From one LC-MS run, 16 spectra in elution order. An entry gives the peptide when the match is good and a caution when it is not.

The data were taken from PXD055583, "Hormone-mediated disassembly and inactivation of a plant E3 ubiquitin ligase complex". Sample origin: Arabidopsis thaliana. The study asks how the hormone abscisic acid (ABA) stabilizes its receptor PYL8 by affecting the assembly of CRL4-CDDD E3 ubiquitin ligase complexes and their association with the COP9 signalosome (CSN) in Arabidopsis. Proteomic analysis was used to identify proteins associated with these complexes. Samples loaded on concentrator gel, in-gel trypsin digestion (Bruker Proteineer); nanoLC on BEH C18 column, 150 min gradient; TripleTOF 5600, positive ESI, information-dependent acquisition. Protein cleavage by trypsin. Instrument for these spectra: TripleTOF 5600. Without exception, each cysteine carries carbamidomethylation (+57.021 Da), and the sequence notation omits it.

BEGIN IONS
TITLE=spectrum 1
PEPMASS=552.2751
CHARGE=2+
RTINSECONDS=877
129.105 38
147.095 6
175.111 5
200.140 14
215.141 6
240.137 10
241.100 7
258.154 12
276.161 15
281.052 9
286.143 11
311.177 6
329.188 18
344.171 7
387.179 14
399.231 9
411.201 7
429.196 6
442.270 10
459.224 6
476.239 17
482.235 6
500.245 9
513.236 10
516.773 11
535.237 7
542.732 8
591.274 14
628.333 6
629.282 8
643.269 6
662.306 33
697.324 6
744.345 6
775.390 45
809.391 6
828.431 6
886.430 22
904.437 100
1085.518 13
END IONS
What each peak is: 129.11 (y(1)-H2O), 200.14 (b(2)), 276.16 (y(2)), 311.18 (b(3)-H2O), 329.19 (b(3)), 442.27 (b(4)), 476.24 (y(4)), 516.77 (y(9) 2+), 591.27 (y(5)), 628.33 (b(6)), 662.31 (y(6)), 775.39 (y(7)), 828.43 (b(8)), 886.43 (y(8)-H2O), 904.44 (y(8))
Ranked matches:
- AKELADAEEK (confidence 0.90)
Modified residues: none
Backbone bonds with an ion: 7 of 9

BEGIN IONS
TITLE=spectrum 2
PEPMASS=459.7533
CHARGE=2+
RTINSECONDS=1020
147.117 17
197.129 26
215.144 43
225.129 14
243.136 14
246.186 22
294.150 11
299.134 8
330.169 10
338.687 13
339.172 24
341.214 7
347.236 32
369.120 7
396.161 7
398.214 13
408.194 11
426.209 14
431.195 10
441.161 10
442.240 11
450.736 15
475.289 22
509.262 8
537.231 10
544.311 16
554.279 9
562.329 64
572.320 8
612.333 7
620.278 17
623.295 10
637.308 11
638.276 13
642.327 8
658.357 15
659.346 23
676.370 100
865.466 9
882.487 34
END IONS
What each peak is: 147.12 (y(1)), 215.14 (a(2)), 225.13 (b(2)-H2O), 243.14 (b(2)), 246.19 (y(2)), 330.17 (y(6)-NH3 2+), 338.69 (y(6) 2+), 339.17 (b(3)-H2O), 347.24 (y(3)), 426.21 (b(4)-H2O), 431.20 (internal-NSQT), 450.74 (precursor-H2O 2+), 475.29 (y(4)), 544.31 (y(5)-H2O), 562.33 (y(5)), 658.36 (y(6)-H2O), 659.35 (y(6)-NH3), 676.37 (y(6))
Ranked matches:
- ELNSQTVK (confidence 0.95)
Modified residues: none
Backbone bonds with an ion: 6 of 7

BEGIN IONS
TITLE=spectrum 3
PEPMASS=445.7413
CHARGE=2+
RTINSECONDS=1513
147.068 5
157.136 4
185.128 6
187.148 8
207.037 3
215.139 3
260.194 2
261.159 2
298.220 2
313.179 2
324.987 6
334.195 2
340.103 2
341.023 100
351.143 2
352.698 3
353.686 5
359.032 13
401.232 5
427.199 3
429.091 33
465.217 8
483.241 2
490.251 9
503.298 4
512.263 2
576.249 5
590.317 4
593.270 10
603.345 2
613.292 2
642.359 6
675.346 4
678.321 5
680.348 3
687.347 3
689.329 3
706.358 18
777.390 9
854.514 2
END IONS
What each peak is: 157.14 (a(2)), 185.13 (b(2)), 261.16 (y(2)), 353.69 (y(6) 2+), 465.22 (y(4)), 576.25 (y(5)-NH3), 593.27 (y(5)), 613.29 (b(6)-NH3), 642.36 (y(6)-CH4SO), 689.33 (y(6)-NH3), 706.36 (y(6)), 777.39 (y(7))
Ranked matches:
- LALQGM(+15.99)NK (confidence 0.99)
Modified residues: oxidation on M6
Backbone bonds with an ion: 5 of 7

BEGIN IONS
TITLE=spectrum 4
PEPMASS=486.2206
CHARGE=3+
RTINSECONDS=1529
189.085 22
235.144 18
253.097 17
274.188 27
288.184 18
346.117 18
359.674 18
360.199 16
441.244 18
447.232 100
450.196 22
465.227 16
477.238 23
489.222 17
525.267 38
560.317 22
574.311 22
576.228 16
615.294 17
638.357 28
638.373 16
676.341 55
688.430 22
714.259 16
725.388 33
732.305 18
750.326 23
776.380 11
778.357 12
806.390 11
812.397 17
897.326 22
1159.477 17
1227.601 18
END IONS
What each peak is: 189.09 (a(2)), 360.20 (y(4)), 447.23 (y(5)), 560.32 (y(6)), 897.33 (b(8))
Ranked matches:
- SEEM(+15.99)STSELSGGAR (confidence 0.90)
Modified residues: oxidation on M4
Backbone bonds with an ion: 3 of 13

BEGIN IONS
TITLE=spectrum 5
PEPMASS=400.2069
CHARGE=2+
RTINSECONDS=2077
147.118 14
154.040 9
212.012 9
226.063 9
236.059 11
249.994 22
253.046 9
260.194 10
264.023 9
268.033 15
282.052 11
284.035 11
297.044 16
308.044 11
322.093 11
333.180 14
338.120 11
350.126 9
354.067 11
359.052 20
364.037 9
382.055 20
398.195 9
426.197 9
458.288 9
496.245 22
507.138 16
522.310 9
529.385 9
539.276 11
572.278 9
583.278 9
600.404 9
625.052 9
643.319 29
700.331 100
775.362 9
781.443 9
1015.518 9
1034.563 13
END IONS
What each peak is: 333.18 (y(3)), 496.25 (y(4)), 643.32 (y(5)), 700.33 (y(6))
Ranked matches:
- VGFYGEK (confidence 0.95)
Modified residues: none
Backbone bonds with an ion: 4 of 6

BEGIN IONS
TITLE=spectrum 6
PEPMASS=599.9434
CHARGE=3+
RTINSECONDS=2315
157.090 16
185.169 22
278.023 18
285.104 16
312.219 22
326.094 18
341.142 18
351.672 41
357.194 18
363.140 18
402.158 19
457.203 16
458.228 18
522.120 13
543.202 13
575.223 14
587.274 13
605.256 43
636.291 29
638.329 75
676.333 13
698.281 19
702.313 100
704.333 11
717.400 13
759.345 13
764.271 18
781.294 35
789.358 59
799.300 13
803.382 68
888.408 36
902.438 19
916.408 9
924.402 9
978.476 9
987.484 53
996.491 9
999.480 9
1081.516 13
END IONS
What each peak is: 351.67 (y(6) 2+), 605.26 (y(5)), 636.29 (y(12)-NH3 2+), 702.31 (y(6)), 781.29 (b(8)-H2O), 789.36 (y(15)-H2O 2+), 799.30 (b(8)), 803.38 (y(7)), 902.44 (y(8)), 999.48 (y(9))
Ranked matches:
- TTGSYSDSPVTPGM(+15.99)PER (confidence 0.90)
Modified residues: oxidation on M14
Backbone bonds with an ion: 5 of 16

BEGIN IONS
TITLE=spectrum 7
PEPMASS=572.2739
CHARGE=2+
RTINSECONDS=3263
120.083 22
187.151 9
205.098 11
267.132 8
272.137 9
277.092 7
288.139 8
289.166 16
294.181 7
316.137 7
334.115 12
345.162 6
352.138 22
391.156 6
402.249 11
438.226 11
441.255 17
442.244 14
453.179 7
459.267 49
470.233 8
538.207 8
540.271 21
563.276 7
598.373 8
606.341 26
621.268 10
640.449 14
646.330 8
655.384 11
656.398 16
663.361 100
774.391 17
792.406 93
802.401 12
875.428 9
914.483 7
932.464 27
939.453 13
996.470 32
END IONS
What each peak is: 120.08 (immonium F), 205.10 (b(2)), 272.14 (y(2)-NH3), 288.14 (b(3)-CH4SO), 289.17 (y(2)), 352.14 (b(3)), 402.25 (y(3)), 438.23 (y(8)-CH4SO 2+), 442.24 (y(4)-NH3), 459.27 (y(4)), 470.23 (y(8) 2+), 538.21 (b(5)), 540.27 (precursor-CH4SO 2+), 563.28 (precursor-H2O 2+), 606.34 (y(5)), 621.27 (b(6)-CH4SO), 646.33 (y(6)-NH3), 663.36 (y(6)), 774.39 (y(7)-H2O), 792.41 (y(7)), 932.46 (y(9)-CH4SO), 939.45 (y(8)), 996.47 (y(9))
Ranked matches:
- FGM(+15.99)EGFGINR (confidence 0.99)
Modified residues: oxidation on M3
Backbone bonds with an ion: 8 of 9

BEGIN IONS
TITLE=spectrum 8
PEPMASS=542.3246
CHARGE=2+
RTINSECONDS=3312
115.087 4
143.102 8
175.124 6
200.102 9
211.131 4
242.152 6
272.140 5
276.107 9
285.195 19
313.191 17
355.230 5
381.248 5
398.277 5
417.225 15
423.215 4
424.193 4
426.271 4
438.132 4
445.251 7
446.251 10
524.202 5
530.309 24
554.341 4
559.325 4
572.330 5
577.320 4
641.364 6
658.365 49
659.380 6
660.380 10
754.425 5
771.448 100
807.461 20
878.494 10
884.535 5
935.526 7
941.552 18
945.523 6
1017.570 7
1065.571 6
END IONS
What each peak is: 115.09 (a(2)), 200.10 (b(3)), 242.15 (internal-LQ), 272.14 (y(2)-NH3), 285.20 (a(4)), 313.19 (b(4)), 398.28 (a(5)), 417.23 (y(3)), 426.27 (b(5)), 530.31 (y(4)), 554.34 (b(6)), 658.37 (y(5)), 754.43 (y(6)-NH3), 771.45 (y(6)), 884.54 (y(7)), 941.55 (y(8))
Ranked matches:
- AAGILQLQNR (confidence 0.99)
Modified residues: none
Backbone bonds with an ion: 6 of 9
Taxon: Arabidopsis thaliana

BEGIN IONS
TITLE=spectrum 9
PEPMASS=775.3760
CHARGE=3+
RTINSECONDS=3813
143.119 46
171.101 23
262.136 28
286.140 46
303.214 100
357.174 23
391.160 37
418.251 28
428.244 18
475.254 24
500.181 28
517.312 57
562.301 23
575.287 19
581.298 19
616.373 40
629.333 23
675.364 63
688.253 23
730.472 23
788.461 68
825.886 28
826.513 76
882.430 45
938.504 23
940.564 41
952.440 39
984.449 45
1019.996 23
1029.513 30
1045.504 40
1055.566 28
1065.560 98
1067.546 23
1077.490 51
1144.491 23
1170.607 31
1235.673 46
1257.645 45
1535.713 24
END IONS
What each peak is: 143.12 (a(2)), 286.14 (b(3)), 303.21 (y(2)), 357.17 (b(4)), 517.31 (y(4)), 616.37 (y(5)), 629.33 (y(11) 2+), 825.89 (y(14) 2+), 826.51 (y(7)), 882.43 (y(15) 2+), 940.56 (y(8)), 984.45 (y(17) 2+), 1055.57 (y(9)), 1077.49 (y(19) 2+), 1170.61 (y(10)), 1257.65 (y(11)), 1535.71 (y(13))
Ranked matches:
- AVDAGM(+15.99)LDYDSDDNPIVVDKR (confidence 0.99)
Modified residues: oxidation on M6
Backbone bonds with an ion: 14 of 20

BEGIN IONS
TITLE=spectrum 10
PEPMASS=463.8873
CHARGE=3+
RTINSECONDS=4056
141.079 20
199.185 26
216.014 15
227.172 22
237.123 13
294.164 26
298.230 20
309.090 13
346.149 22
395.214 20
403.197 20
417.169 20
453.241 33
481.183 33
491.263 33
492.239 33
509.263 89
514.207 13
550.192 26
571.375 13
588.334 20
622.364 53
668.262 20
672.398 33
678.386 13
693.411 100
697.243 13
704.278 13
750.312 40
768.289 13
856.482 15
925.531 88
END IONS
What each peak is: 481.18 (b(4)), 491.26 (y(4)-H2O), 492.24 (y(4)-NH3), 509.26 (y(4)), 550.19 (b(5)-H2O), 622.36 (y(5)), 697.24 (b(6)), 768.29 (b(7))
Ranked matches:
- M(+15.99)GEFSEAINTFK (confidence 0.90)
Modified residues: oxidation on M1
Backbone bonds with an ion: 4 of 11

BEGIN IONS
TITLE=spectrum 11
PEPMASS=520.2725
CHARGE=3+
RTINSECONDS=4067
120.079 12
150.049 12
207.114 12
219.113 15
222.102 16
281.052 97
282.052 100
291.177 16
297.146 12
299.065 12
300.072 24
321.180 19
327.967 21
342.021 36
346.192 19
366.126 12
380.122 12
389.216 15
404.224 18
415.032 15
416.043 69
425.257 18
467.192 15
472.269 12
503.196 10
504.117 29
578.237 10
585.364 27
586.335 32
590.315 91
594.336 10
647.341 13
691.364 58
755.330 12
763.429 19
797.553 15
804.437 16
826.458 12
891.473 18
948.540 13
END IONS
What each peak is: 120.08 (immonium F), 321.18 (y(3)), 590.32 (y(6)), 691.36 (y(7)), 755.33 (b(8)), 804.44 (y(8)), 891.47 (y(9))
Ranked matches:
- AAFSSFGSITPTASSK (confidence 0.90)
Modified residues: none
Backbone bonds with an ion: 5 of 15

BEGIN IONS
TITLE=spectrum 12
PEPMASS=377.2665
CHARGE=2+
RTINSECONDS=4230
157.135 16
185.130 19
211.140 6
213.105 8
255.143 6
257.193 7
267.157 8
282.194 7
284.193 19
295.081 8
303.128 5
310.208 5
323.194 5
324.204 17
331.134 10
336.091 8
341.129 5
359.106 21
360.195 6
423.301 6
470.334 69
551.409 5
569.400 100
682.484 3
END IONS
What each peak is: 157.14 (a(2)), 185.13 (b(2)), 284.19 (b(3)), 470.33 (y(4)), 569.40 (y(5)), 682.48 (y(6))
Ranked matches:
- ALVPILK (confidence 0.80)

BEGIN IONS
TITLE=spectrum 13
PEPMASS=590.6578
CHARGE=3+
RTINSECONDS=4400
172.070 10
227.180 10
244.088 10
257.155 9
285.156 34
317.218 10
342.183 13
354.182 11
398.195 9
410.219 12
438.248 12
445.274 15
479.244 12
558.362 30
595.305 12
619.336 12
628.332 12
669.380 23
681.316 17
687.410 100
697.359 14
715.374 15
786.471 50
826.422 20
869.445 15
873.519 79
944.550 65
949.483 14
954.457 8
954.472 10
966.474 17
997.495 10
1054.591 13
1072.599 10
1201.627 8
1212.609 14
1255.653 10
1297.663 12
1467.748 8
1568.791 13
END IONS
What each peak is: 172.07 (b(2)), 285.16 (b(3)), 317.22 (y(3)), 342.18 (b(4)), 445.27 (y(4)), 558.36 (y(5)), 669.38 (y(6)-H2O), 681.32 (b(7)-NH3), 687.41 (y(6)), 786.47 (y(7)), 873.52 (y(8)), 944.55 (y(9)), 966.47 (b(10)-H2O), 1054.59 (y(10)-H2O), 1072.60 (y(10)), 1201.63 (y(11)), 1212.61 (b(12)), 1297.66 (y(12)-H2O)
Ranked matches:
- NGIGINEQASVELQGIK (confidence 0.99)
Modified residues: none
Backbone bonds with an ion: 12 of 16

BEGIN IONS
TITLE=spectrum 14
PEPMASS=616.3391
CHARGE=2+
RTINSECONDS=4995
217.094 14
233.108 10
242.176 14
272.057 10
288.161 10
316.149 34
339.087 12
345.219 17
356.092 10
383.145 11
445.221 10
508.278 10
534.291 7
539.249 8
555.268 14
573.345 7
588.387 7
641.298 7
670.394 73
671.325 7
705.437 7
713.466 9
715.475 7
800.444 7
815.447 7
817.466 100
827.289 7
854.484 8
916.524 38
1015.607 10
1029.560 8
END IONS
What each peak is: 288.16 (a(3)), 316.15 (b(3)), 345.22 (y(3)), 573.35 (y(5)), 670.39 (y(6)), 800.44 (y(7)-NH3), 817.47 (y(7)), 916.52 (y(8)), 1015.61 (y(9))
Ranked matches:
- TDVVFPIDVAR (confidence 0.99)
Modified residues: none
Backbone bonds with an ion: 6 of 10

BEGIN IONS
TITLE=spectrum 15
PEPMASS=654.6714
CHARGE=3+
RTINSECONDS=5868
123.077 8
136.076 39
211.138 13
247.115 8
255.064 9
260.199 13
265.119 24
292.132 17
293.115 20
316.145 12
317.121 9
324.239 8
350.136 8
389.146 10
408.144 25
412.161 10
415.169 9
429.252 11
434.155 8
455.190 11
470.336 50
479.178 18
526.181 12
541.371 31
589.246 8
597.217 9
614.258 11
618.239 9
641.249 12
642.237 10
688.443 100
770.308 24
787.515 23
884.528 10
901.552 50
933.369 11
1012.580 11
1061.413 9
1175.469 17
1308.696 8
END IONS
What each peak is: 136.08 (immonium Y), 260.20 (y(2)), 265.12 (a(2)), 292.13 (internal-YQ), 293.12 (b(2)), 350.14 (internal-DAY), 408.14 (b(3)), 429.25 (internal-FAPL), 470.34 (y(4)), 479.18 (b(4)), 541.37 (y(5)), 642.24 (b(5)), 688.44 (y(6)), 770.31 (b(6)), 787.52 (y(7)), 884.53 (y(8)-NH3), 901.55 (y(8)), 933.37 (b(7)), 1012.58 (y(9)-NH3), 1061.41 (b(8)), 1175.47 (b(9))
Ranked matches:
- YEDAYQYQNVFAPLIK (confidence 0.99)
Modified residues: none
Backbone bonds with an ion: 12 of 15
Taxon: Arabidopsis thaliana

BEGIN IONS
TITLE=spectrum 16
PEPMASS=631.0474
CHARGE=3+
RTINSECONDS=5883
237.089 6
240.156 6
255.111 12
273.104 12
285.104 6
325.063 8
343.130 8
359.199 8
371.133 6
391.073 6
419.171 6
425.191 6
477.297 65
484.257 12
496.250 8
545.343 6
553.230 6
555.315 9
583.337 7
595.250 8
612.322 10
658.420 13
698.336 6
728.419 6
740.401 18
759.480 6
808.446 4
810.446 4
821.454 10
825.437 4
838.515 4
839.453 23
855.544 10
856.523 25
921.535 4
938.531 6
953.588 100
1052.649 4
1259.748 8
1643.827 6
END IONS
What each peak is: 477.30 (y(9) 2+), 545.34 (y(5)), 555.32 (b(5)), 658.42 (y(6)), 740.40 (b(7)), 759.48 (y(7)), 821.45 (b(8)-H2O), 838.52 (y(8)-H2O), 839.45 (b(8)), 856.52 (y(8)), 938.53 (b(9)), 953.59 (y(9)), 1052.65 (y(10))
Ranked matches:
- ILQEAGQVVPPTLSALVR (confidence 0.90)
Modified residues: none
Backbone bonds with an ion: 8 of 17